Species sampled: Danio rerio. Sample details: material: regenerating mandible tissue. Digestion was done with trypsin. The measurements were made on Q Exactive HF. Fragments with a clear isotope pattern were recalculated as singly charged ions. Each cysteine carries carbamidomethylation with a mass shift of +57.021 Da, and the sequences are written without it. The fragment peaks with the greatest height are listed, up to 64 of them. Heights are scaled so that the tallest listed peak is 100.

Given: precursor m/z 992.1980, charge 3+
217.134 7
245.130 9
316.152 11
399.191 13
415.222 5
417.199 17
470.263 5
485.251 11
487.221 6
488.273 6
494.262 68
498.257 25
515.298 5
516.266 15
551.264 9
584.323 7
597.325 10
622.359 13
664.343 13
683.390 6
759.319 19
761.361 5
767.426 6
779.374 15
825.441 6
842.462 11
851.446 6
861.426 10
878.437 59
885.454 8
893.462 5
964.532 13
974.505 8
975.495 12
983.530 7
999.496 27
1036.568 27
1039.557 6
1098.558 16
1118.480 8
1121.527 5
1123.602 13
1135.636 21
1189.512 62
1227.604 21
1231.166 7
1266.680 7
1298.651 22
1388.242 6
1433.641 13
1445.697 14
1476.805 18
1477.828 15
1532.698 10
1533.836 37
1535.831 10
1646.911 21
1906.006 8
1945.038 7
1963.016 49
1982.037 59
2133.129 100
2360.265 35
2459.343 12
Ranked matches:
- SITDVVNIGIGGSDLGPLMVTEALKPYSK | 98%
PTMs: none; Backbone bonds with an ion: 15 of 28; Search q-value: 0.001; Source protein: Glucose-6-phosphate isomerase (gpia, A0A8M1PDD1); Position in protein: 147-175; Neutral mass: 2973.572 Da; Order not shown by the fragments: S1-D4, G9-I10, G12-D14, P17-L18, T21-L24, P26-K29
Ions assigned:
494.262,y4+
622.359,y5+
1036.568,y9+
1135.636,y10+
1266.680,y11+
1476.805,y13+
1533.836,y14+
767.426,y14++
1646.911,y15+
1906.006,y18+
1963.016,y19+
2133.129,y21+
1123.602,y22++
2360.265,y23+
2459.343,y24+
417.199,b4+
516.266,b5+
842.462,b8+
1945.038,y19-H2O+
399.191,b4-H2O+
498.257,b5-H2O+
597.325,b6-H2O+
825.441,b8-NH3+
488.273,a5+
316.152,int TDV
415.222,int TDVV